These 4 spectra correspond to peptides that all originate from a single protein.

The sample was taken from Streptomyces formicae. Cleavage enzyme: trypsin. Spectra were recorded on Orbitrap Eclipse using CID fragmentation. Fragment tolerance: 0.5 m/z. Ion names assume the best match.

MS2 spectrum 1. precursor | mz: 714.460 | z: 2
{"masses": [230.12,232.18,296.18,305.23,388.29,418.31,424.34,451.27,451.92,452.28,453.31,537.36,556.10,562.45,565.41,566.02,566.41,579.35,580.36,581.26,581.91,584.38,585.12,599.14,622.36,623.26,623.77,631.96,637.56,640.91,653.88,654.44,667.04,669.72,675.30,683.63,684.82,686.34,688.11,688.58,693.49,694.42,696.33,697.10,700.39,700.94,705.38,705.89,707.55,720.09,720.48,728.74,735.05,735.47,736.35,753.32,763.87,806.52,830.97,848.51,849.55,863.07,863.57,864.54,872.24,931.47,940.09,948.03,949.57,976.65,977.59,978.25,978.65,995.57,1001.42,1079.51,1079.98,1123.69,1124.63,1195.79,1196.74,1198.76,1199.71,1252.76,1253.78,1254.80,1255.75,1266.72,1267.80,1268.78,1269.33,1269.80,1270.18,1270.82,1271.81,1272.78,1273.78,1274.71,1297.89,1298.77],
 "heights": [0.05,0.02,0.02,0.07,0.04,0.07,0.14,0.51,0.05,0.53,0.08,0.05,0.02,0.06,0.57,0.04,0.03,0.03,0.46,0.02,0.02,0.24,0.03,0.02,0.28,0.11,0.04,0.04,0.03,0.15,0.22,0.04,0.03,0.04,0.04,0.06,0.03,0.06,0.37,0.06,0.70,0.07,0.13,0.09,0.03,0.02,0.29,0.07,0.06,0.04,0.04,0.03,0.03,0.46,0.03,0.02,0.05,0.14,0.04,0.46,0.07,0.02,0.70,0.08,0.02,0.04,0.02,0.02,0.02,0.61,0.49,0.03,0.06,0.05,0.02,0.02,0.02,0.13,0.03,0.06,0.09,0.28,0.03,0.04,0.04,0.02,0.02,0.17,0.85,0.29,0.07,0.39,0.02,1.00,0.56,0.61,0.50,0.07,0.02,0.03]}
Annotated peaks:
- 451.27: y1
- 580.36: y2
- 693.49: y3
- 806.52: y4
- 863.57: y5
- 976.65: y6
- 452.28: b1
- 565.41: b2
- 622.36: b3
- 735.47: b4
- 848.51: b5
- 424.34: a1
- 537.36: a2
- 949.57: a6
- 705.38: precursor-H2O^2+
- 453.31: b1 iso1
- 581.26: y2 iso1
- 623.26: b3 iso1
- 694.42: y3 iso1
- 736.35: b4 iso1
- 849.55: b5 iso1
- 864.54: y5 iso1
Sequences that fit:
* (tmtpro)-FLGIIEK(tmtpro) | 99%

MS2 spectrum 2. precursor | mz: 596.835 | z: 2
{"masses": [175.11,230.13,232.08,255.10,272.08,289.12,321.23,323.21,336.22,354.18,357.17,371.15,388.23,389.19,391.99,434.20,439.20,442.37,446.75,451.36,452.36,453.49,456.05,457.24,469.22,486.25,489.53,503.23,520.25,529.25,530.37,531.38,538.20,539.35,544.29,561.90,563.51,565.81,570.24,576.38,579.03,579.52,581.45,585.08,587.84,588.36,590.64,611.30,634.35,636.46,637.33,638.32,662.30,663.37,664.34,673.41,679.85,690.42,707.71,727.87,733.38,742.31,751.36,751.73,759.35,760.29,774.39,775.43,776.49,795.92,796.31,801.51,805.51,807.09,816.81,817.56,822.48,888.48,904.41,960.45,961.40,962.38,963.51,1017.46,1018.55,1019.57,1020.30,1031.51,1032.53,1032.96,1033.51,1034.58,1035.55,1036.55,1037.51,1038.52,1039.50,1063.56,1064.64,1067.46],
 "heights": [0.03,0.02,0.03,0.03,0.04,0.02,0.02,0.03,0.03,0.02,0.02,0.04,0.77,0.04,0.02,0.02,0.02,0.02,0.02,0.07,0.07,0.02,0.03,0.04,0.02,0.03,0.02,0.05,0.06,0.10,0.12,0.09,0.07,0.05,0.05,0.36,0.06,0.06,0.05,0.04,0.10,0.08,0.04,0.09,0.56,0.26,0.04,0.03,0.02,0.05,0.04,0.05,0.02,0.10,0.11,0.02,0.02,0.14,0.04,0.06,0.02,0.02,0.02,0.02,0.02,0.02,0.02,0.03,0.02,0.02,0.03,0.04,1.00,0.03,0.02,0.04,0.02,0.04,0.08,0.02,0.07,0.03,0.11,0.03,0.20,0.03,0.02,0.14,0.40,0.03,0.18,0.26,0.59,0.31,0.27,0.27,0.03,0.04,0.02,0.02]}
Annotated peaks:
- 175.11: y1
- 289.12: y2
- 388.23: y3
- 801.51: y7
- 520.25: b2
- 690.42: b4
- 805.51: b5
- 904.41: b6
- 1018.55: b7
- 486.25: y4-NH3
- 587.84: precursor-H2O^2+
- 389.19: y3 iso1
- 1019.57: b7 iso1
Sequences that fit:
* (tmtpro)-SQAVDVNR | 98%

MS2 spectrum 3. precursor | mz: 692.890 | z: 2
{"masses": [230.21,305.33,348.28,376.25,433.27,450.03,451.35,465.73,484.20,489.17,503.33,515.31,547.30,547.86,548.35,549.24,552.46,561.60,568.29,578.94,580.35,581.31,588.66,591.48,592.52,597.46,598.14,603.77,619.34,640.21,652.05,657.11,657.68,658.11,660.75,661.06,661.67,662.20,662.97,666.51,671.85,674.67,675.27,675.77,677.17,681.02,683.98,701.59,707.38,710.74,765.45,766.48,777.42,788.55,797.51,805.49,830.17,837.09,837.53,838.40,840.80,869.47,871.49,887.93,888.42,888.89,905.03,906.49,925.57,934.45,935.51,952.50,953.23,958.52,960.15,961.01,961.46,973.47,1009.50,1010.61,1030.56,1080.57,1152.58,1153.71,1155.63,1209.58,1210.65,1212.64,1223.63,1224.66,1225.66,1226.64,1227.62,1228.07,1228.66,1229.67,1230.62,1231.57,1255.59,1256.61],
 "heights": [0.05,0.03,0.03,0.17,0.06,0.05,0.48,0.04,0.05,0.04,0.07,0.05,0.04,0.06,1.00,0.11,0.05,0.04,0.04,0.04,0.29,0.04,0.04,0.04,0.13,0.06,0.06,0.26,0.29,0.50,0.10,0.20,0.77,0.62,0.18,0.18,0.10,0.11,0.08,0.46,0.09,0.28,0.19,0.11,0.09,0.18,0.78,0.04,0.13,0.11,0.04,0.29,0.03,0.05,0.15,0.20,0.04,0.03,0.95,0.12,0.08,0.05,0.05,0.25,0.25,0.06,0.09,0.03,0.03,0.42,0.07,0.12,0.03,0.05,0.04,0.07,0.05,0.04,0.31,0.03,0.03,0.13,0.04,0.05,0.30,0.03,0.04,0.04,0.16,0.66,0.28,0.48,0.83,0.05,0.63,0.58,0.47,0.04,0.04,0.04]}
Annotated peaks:
- 451.35: y1
- 580.35: y2
- 766.48: y3
- 837.53: y4
- 952.50: y5
- 1009.50: y6
- 376.25: b1
- 433.27: b2
- 548.35: b3
- 619.34: b4
- 805.49: b5
- 934.45: b6
- 348.28: a1
- 777.42: a5
- 906.49: a6
- 683.98: precursor-H2O^2+
- 549.24: b3 iso1
- 581.31: y2 iso1
- 838.40: y4 iso1
- 1010.61: y6 iso1
Sequences that fit:
* (tmtpro)-AGDAWEK(tmtpro) | 99%

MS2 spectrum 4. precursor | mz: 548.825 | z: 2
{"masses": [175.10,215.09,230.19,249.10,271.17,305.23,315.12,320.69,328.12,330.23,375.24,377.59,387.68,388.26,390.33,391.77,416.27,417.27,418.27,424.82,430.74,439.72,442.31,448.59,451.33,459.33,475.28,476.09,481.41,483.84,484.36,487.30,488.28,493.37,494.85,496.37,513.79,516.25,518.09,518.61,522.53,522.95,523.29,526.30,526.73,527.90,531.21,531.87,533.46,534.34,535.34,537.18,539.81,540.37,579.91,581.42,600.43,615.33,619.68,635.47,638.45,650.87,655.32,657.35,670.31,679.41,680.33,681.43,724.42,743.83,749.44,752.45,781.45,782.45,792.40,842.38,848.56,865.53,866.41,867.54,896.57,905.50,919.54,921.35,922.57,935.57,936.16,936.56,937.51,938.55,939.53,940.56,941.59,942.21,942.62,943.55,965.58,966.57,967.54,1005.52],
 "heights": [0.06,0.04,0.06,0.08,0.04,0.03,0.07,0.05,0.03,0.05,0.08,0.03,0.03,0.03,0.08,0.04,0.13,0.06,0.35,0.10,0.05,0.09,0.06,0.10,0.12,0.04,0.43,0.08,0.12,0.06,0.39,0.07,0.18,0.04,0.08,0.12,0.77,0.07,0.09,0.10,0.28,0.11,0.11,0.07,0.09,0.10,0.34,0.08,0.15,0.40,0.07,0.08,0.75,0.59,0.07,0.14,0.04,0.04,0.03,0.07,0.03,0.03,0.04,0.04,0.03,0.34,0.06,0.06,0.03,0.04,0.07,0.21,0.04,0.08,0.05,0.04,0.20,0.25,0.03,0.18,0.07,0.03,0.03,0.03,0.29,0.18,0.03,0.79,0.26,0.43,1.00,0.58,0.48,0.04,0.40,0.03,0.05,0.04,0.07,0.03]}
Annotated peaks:
- 175.10: y1
- 459.33: y4
- 230.19: y4^2+
- 516.25: y5
- 679.41: y6
- 418.27: b1
- 581.42: b2
- 638.45: b3
- 752.45: b4
- 865.53: b5
- 922.57: b6
- 215.09: y2-NH3
- 442.31: y4-NH3
- 848.56: b5-NH3
- 905.50: b6-NH3
- 390.33: a1
- 724.42: a4
- 539.81: precursor-H2O^2+
- 680.33: y6 iso1
- 866.41: b5 iso1
Sequences that fit:
* (tmtpro)-LYGNLGR | 99%

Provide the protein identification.
tRNA-2-methylthio-N(6)-dimethylallyladenosine synthase (miaB, A0A291QH48).

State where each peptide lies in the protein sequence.
SQAVDVNR (7-14), LYGNLGR (71-77), FLGIIEK (296-302), AGDAWEK (464-470).

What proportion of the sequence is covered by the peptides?
Sequence coverage: 29/506 residues, 6%.